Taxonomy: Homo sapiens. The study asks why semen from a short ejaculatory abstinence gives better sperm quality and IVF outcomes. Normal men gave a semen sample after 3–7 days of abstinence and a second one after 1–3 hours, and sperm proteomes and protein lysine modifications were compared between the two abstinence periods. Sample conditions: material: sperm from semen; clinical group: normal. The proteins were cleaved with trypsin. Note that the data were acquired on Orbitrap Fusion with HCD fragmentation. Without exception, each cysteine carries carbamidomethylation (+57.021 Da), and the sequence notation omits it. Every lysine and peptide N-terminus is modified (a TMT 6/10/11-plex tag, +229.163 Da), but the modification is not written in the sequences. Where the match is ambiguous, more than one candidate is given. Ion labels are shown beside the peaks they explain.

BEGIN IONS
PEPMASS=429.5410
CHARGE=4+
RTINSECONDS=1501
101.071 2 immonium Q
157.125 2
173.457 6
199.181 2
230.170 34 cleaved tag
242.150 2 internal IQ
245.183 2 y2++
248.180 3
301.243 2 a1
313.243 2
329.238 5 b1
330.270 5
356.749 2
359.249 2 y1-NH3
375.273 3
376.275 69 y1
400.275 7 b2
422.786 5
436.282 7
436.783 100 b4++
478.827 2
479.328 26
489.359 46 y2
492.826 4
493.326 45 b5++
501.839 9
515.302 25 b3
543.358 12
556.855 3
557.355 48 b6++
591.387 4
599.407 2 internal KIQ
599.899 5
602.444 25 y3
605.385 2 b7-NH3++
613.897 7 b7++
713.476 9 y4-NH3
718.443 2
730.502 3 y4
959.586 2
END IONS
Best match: VADKIQLIK, probability 99%
Calculated mass: 1714.1325 Da; Mass error: +1.4 ppm; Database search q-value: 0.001; Protein match: Phosphoglycerate kinase 2 (PGK2, P07205); Protein positions: 217-225; Precursor neutral mass: 1714.135 Da; Stretches of unproven order: none